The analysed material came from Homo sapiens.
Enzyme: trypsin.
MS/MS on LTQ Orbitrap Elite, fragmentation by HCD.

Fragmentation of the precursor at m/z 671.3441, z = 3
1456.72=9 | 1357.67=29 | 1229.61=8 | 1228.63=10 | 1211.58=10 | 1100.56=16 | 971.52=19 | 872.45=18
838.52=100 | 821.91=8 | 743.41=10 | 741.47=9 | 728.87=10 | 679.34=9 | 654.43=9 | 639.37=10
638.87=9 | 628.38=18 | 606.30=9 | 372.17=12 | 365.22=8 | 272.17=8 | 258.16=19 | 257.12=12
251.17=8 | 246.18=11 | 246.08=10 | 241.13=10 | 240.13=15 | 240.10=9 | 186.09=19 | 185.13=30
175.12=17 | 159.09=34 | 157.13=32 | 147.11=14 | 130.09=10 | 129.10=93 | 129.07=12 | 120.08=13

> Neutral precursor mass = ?
2011.010 Da; that is (m/z − 1.00728) times 3.

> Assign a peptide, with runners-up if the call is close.
LAGQWVEQEVEDRPEVK (almost certain)

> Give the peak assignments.
129.07  internal AG
129.10  y1-H2O+
130.09  y1-NH3+
147.11  y1+
157.13  a2+
159.09  immonium W
185.13  b2+
186.09  internal GQ
246.18  y2+
257.12  internal AGQ
372.17  internal GQW
606.30  y10-NH3++
628.38  y5+
679.34  y11++
728.87  y12++
743.41  y6+
821.91  y13++
872.45  y7+
971.52  y8+
1100.56  y9+
1228.63  y10+
1357.67  y11+

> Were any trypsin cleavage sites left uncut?
None were missed.

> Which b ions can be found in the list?
b2.